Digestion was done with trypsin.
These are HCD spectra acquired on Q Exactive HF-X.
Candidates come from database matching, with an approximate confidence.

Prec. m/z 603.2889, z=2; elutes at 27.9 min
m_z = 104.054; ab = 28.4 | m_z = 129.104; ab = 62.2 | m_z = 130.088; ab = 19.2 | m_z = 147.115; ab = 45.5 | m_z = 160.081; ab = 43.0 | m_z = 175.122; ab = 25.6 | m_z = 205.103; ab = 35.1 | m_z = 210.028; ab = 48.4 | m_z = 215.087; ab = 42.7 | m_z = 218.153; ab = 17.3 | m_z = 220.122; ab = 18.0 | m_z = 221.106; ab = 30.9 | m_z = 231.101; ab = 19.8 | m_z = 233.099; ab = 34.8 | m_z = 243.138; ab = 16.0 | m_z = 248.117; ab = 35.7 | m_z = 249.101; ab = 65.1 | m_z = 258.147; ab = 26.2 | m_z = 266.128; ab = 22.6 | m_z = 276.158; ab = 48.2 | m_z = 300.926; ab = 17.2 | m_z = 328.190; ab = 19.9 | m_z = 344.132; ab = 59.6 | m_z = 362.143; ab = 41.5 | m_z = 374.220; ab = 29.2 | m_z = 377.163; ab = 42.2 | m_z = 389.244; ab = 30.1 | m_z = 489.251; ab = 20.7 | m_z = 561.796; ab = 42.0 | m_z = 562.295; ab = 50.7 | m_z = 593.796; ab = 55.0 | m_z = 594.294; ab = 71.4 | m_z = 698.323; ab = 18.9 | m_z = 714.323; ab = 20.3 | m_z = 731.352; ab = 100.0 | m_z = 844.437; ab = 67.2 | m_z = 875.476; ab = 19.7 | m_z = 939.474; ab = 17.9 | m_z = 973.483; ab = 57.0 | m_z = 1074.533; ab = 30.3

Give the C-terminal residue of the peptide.
Arginine (R)

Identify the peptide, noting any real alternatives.
MTEIQNDAQR - confident

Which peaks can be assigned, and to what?
imm. M = 104.054 | y(1) = 175.122 | a(2) = 205.103 | b(2)-H2O = 215.087 | b(2) = 233.099 | b(3)-H2O = 344.132 | b(3) = 362.143 | y(3) = 374.220 | y(4) = 489.251 | y(6)-NH3 = 714.323 | y(6) = 731.352 | y(7) = 844.437 | y(8) = 973.483 | y(9) = 1074.533